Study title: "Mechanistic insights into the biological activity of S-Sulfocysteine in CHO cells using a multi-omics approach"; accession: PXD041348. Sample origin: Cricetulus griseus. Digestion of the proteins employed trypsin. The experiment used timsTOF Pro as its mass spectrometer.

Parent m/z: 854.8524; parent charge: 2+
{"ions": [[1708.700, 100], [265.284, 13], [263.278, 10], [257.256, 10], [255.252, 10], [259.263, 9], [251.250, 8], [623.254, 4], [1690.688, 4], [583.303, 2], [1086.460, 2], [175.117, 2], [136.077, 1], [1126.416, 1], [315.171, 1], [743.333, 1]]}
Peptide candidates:
1. [TMTpro]-YDC[Carbamidomethyl]PMDNSSC[Carbamidomethyl]R - 90%
Bonds covered: 4 of 10; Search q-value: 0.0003; Neutral mass: 1707.690 Da
Ion assignments:
precursor	1708.700
y5	623.254
b2	583.303
b6	1086.460
y1	175.117
immonium Y	136.077
y9	1126.416
b3	743.333